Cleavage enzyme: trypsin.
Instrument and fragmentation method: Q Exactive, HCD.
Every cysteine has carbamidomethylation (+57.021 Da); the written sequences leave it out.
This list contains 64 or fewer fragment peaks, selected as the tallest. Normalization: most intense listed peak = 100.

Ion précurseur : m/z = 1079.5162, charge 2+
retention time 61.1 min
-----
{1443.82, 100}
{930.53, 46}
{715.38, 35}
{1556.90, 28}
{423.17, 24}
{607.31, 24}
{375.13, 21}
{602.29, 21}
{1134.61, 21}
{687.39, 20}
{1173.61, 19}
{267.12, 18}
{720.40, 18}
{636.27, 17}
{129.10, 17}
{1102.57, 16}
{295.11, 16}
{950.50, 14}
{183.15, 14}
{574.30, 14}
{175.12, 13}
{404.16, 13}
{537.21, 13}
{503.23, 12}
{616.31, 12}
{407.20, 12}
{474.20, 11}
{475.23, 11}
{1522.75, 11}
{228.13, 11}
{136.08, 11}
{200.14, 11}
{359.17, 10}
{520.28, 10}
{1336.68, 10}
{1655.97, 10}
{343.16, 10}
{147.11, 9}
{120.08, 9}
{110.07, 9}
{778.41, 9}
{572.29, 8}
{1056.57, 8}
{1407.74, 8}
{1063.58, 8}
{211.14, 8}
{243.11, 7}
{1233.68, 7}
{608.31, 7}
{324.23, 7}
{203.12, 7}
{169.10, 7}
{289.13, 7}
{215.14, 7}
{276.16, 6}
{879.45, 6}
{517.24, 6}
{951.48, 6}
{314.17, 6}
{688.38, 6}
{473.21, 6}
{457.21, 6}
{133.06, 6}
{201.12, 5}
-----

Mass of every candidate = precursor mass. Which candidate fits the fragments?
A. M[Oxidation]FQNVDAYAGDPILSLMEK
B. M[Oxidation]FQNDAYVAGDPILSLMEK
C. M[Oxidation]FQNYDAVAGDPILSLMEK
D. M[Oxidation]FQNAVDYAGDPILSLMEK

Option A. Matches among the b and y ions: 16 for A, 12 for B, 12 for C and 13 for D.

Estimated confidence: 99%
Assignments:
mz,ion
930.53,y8
423.17,b3
607.31,y5
1173.61,y11
267.12,a2
720.40,y6
636.27,b5
129.10,y1-H2O
1102.57,y10
295.11,b2
537.21,b4
407.20,y3
1522.75,y14
136.08,immonium Y
359.17,b3-CH4SO
520.28,y4
1336.68,y12
147.11,y1
120.08,immonium F
1407.74,y13
324.23,PIL internal
276.16,y2
473.21,b4-CH4SO